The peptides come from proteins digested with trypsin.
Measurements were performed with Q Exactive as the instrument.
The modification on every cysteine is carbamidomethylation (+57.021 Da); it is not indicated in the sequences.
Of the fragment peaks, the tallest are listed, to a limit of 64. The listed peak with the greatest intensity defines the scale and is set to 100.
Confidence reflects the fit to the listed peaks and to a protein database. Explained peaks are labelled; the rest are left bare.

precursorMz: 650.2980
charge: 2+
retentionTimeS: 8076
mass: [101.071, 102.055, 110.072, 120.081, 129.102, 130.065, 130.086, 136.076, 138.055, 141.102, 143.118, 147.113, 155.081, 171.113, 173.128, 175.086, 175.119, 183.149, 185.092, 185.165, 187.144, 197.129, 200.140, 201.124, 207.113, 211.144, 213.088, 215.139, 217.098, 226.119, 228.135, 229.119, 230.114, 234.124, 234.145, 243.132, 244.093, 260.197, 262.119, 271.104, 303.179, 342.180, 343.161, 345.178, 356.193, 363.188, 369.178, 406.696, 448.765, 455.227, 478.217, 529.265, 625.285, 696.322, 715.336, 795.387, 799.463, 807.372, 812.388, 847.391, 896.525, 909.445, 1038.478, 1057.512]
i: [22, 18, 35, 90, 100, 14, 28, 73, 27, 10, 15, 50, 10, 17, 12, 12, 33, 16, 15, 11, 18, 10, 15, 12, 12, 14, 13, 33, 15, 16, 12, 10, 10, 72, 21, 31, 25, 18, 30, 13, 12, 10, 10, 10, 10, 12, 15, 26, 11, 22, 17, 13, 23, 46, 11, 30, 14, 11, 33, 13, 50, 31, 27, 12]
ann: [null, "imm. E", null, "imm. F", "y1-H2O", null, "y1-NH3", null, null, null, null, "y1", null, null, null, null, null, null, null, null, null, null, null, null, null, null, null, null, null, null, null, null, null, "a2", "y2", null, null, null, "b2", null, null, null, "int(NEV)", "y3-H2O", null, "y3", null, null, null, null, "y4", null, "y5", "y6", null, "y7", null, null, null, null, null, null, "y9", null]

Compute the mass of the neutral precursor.
The m/z less the proton mass (1.00728), all multiplied by 2, is 1298.581 Da.

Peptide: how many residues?
Peptide length = 11 residues.

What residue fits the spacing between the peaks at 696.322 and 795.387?
Delta = 99.065; match: valine (V) (residue mass 99.068).

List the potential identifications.
1. NFNEVAFDESK (prob. 99%)

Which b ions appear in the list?
b2.

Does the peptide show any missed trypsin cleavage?
It has none.